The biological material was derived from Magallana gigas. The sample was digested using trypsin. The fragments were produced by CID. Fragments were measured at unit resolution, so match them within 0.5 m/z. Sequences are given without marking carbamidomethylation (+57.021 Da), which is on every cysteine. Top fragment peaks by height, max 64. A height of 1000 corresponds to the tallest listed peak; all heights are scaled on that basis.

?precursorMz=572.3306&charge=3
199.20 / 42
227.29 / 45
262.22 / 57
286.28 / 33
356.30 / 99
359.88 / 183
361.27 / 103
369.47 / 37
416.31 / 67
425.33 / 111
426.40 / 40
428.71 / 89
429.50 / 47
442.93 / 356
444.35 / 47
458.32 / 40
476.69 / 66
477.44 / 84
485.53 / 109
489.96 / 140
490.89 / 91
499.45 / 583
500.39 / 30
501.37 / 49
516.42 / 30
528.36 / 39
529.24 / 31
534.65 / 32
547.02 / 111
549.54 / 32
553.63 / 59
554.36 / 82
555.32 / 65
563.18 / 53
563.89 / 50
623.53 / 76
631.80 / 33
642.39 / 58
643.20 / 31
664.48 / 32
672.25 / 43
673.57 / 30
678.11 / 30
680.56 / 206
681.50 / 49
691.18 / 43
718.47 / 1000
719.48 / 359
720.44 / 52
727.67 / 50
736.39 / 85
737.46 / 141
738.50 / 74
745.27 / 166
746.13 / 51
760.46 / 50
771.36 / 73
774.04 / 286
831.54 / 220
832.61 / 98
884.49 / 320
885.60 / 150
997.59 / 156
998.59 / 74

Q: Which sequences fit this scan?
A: ILEPGLNFIFPIVDK
Posterior probability: 99%

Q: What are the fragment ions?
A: a2 199.20, b2 227.29, y2 262.22, b3 356.30, y6++ 359.88, y3 361.27, y7++ 416.31, a4 425.33, b8++ 442.93, y8++ 489.96, b9++ 499.45, y9++ 547.02, y5-NH3 554.36, b10-H2O++ 563.89, b12++ 678.11, y12++ 680.56, y6 718.47, y6 isotope 719.48, y13-NH3++ or y13-H2O++ 736.39, b7 737.46, b7 isotope 738.50, y13++ 745.27, y7 831.54, y7 isotope 832.61, b8 884.49, b8 isotope 885.60, b9 997.59, b9 isotope 998.59